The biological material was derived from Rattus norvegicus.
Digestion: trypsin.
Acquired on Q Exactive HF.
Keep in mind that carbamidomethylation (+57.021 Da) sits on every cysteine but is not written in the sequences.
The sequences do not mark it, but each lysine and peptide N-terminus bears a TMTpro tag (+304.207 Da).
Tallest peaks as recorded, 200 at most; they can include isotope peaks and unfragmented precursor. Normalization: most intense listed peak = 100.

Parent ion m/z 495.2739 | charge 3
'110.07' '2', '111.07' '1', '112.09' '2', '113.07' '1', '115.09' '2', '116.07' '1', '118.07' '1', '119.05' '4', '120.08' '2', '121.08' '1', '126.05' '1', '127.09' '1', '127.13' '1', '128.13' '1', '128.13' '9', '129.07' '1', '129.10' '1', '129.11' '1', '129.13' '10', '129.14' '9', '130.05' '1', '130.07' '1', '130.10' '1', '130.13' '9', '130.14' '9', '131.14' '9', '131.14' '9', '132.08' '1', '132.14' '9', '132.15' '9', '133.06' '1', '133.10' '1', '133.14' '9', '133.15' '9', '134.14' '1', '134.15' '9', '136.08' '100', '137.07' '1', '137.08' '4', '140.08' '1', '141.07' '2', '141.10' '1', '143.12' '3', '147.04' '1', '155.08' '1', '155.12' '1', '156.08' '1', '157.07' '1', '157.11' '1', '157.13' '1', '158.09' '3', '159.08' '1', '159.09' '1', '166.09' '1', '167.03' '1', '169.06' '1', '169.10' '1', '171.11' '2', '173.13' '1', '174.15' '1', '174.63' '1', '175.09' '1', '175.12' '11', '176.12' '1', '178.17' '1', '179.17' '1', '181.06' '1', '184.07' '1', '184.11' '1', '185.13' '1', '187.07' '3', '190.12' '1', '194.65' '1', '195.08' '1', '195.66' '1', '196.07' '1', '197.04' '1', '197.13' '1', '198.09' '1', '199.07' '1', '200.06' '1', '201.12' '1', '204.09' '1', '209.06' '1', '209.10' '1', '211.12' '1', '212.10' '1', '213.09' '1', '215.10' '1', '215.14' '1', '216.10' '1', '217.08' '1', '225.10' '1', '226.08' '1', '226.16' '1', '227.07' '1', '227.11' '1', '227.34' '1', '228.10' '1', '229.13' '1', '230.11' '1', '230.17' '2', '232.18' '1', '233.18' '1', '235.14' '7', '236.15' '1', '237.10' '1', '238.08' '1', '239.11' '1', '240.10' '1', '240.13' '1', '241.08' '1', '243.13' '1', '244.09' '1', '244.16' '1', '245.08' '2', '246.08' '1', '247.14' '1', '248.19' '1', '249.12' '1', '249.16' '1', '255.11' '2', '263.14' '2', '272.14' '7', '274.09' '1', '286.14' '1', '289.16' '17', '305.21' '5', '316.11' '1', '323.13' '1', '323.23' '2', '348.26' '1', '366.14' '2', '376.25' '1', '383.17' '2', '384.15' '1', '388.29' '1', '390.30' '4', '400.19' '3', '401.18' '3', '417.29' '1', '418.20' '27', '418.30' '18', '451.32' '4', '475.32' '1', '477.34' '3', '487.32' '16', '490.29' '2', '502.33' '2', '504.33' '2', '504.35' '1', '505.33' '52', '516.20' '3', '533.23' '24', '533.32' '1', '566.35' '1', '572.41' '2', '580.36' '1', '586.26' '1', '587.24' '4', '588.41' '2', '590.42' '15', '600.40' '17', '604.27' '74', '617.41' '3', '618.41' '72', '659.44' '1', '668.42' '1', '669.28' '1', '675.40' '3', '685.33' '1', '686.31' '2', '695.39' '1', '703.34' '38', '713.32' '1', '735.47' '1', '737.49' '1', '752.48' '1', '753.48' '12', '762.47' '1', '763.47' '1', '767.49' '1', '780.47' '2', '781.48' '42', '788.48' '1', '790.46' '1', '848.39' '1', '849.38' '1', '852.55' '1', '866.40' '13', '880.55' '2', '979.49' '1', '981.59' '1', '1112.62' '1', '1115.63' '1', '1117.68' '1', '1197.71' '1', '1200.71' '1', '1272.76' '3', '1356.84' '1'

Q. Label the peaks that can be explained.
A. 175.12 y1 | 289.16 y2 | 418.20 y3 | 533.23 y4 | 604.27 y5 | 703.34 y6 | 866.40 y7 | 979.49 y8 | 418.30 b1 | 505.33 b2 | 618.41 b3 | 781.48 b4 | 880.55 b5 | 157.11 y1-H2O | 158.09 y1-NH3 | 272.14 y2-NH3 | 400.19 y3-H2O | 401.18 y3-NH3 | 516.20 y4-NH3 | 586.26 y5-H2O | 587.24 y5-NH3 | 685.33 y6-H2O | 686.31 y6-NH3 | 848.39 y7-H2O | 849.38 y7-NH3 | 487.32 b2-H2O | 600.40 b3-H2O | 763.47 b4-H2O | 390.30 a1 | 477.34 a2 | 590.42 a3 | 753.48 a4 | 852.55 a5 | 143.12 int VA-CO | 159.08 int AD-CO | 171.11 int VA | 173.13 int SL-CO | 187.07 int AD | 201.12 int SL | 216.10 int EN-CO | 217.08 int DE-CO | 226.08 int EN-H2O | 227.07 int DE-H2O | 235.14 int YV-CO | 244.09 int EN | 245.08 int DE | 263.14 int YV | 286.14 int VAD | 316.11 int ADE | 112.09 imm. R-NH3 | 129.11 imm. R | 136.08 imm. Y | 305.21 intact tag | 127.13 tag reporter | 128.13 tag reporter | 128.13 tag reporter | 129.13 tag reporter | 129.14 tag reporter | 130.13 tag reporter | 130.14 tag reporter | 131.14 tag reporter | 131.14 tag reporter | 132.14 tag reporter | 132.15 tag reporter | 133.14 tag reporter | 133.15 tag reporter | 134.14 tag reporter | 134.15 tag reporter | 137.08 imm. Y 13C | 176.12 y1 13C | 236.15 int YV-CO 13C | 246.08 int DE 13C

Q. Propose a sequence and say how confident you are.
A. LSLYVADENR
Probability: 0.99

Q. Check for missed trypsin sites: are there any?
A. There are none.

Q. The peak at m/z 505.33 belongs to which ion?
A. The signal at m/z 505.33 corresponds to b2, namely the first 2 residues (LS), charge 1+.

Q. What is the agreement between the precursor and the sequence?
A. Theoretical m/z = 495.2740, thus error = -0.3 ppm.

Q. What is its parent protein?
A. HECT-type E3 ubiquitin transferase (Nedd4l, F1LRN8), residues 47 to 56.